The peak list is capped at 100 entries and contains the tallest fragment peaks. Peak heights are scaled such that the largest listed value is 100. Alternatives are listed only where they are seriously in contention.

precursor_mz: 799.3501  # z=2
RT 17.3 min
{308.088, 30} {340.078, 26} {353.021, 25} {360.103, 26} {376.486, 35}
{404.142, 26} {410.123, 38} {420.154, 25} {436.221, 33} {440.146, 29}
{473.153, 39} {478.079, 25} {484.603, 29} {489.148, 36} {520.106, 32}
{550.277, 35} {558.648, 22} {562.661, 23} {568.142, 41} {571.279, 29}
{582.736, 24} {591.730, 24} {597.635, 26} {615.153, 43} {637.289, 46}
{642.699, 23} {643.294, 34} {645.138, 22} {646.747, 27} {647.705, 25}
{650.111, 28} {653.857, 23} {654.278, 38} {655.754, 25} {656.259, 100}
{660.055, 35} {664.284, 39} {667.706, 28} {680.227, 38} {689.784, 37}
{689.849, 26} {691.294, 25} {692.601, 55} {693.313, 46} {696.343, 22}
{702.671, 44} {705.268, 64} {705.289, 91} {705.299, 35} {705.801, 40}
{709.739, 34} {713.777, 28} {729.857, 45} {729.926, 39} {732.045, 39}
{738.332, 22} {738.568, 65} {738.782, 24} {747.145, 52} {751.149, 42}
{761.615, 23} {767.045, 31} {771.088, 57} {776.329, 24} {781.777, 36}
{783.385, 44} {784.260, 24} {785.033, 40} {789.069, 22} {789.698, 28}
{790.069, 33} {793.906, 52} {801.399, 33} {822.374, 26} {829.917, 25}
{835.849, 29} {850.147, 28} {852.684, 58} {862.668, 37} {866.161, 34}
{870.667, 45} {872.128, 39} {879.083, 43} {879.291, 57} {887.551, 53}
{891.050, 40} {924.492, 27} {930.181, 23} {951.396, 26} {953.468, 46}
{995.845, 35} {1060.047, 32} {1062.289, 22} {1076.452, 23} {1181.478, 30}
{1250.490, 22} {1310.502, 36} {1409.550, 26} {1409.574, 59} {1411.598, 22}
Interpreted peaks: 693.313: b8, 776.329: y7, 822.374: b9, 951.396: b10, 1181.478: b12, 1310.502: b13, 1409.574: b14
Shortlist: {"PPPGEAGSEEDDEVVA": "90%"}
Mods: none
Chemical formula: C66H100N16O30
Precursor error: +4.1 ppm
Explained intensity: 7%
Protein match: NFU1 iron-sulfur cluster scaffold homolog, mitochondrial (Nfu1, Q9QZ23)
Position in protein: 156-171
Species: Mus musculus
Observed mass: 1596.686 Da
Order not shown by the fragments: P1-S8, V15-A16

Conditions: Sample origin: Mus musculus. Experimental condition: material: liver; extract: endogenous peptide extract. These are peptides measured without any protease digest. The experiment used timsTOF HT as its mass spectrometer.